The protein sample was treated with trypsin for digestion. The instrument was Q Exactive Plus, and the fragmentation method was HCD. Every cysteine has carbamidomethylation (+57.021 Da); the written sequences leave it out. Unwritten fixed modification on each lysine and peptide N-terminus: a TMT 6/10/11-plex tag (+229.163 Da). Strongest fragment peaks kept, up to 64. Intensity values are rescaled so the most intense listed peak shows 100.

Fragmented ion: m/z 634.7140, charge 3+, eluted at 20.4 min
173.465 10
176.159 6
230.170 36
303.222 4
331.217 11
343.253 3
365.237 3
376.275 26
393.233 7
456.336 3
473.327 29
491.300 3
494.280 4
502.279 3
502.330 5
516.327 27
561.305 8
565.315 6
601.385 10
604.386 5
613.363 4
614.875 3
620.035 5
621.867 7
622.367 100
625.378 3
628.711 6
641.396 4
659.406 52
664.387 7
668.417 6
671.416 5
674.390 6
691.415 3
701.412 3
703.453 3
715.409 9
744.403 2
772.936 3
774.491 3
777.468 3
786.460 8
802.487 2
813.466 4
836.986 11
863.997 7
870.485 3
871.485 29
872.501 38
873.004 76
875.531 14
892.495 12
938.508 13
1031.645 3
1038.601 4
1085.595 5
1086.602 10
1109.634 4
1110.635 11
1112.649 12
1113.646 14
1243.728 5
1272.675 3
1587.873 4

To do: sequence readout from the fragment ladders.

Precursor m/z 634.7140 at 3+ works out to 1901.120 Da neutral mass.

y ladder, starting at 19.018 for water plus a proton, read from the C-terminus:
y1 376.275: +357.257 = K(+229.16)
y2 473.327: +97.052 = P
y3 659.406: +186.079 = W
y5 871.485: +212.079 = a gap that could be D + P
MH+ - last y ion: 1030.64 = residues not identified by this step

The b ladder begins at 1.007 (a proton) and is read from the N-terminus:
b1 331.217: +330.210 = T with the terminal +229.16
b3 561.305: +230.088 = a gap that could be E + T
b4 674.390: +113.085 = L/I
b5 1031.645: +357.255 = K(+229.16)
b7 1243.728: +212.083 = a gap that could be D + P
Last b ion to MH+ minus water: 640.39 = residues not identified by this step

Partial sequence: T(230.088 Da)LK(212.083 Da)WPK. Leu and Ile weigh the same, so both are written L.

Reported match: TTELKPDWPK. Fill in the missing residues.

TE accounts for the 230.088 gap (calc. 230.090).
PD accounts for the 212.083 gap (calc. 212.080).
The peptide's calculated mass is 1901.123 Da.

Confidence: 99%
Assignments:
cleaved tag 230.170
a1 303.222
b1 331.217
y1 376.275
y2 473.327
b5^2+ 516.327
b3 561.305
b7-H2O^2+ 613.363
y6^2+ 614.875
b7^2+ 622.367
p-H2O^3+ 628.711
y3-H2O 641.396
y3 659.406
y7^2+ 671.416
b4 674.390
b8^2+ 715.409
y9^2+ 786.460
y5 871.485
b5 1031.645
b7 1243.728
Probable co-eluting peptide: YTAVLDK, charge 2, m/z 634.39; its peaks: y2 491.300, b2 494.280, b3 565.315, y3 604.386, b4 664.387, y4 703.453, y5 774.491, b5 777.468, b6 892.495